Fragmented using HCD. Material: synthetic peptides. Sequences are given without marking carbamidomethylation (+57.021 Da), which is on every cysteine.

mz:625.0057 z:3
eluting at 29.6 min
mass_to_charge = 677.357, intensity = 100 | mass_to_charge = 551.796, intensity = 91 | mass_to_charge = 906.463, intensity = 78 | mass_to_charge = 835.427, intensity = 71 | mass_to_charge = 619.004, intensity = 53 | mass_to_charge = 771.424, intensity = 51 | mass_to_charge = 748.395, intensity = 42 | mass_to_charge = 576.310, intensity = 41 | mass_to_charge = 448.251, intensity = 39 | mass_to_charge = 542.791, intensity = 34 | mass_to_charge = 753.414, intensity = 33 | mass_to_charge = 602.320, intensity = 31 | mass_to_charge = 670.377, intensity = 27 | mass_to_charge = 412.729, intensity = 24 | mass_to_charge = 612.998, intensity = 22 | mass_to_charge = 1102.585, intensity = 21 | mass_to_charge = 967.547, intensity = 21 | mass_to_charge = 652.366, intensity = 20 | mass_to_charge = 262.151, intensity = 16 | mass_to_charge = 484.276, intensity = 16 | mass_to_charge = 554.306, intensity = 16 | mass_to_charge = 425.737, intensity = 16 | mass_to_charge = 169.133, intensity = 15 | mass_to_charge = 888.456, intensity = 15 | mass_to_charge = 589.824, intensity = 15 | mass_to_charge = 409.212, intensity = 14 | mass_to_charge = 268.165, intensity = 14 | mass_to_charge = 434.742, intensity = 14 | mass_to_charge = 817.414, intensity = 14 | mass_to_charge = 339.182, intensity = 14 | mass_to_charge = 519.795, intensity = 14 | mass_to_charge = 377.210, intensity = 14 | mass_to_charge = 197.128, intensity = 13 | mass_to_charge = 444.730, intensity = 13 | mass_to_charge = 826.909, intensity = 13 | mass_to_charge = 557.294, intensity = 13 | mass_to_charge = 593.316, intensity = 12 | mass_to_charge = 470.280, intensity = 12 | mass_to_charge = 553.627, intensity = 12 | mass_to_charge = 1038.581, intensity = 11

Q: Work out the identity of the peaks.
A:
169.133: int(PV-CO)
197.128: int(PV)
262.151: y2
268.165: int(PVA)
339.182: y6²⁺
377.210: b7-H2O²⁺
409.212: y8-H2O²⁺
425.737: b8-H2O²⁺
434.742: b8²⁺
444.730: y9-H2O²⁺
448.251: y4
484.276: b9²⁺
519.795: b10²⁺
542.791: y11-H2O²⁺
551.796: y11²⁺
554.306: b11-H2O²⁺
557.294: b5
576.310: y5
589.824: b12-H2O²⁺
593.316: y12-H2O²⁺
602.320: y12²⁺
619.004: p-H2O³⁺
652.366: b6-H2O
670.377: b6
677.357: y6
748.395: y7
753.414: b7-H2O
771.424: b7
817.414: y8-H2O
835.427: y8
888.456: y9-H2O
906.463: y9
967.547: b9
1038.581: b10
1102.585: y11

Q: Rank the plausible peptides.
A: EKEAVITPVASATQSVSR
Estimated probability: 99%
Alternative assignments: -

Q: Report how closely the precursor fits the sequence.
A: Theoretical m/z 625.0057; mass error 0.0 ppm.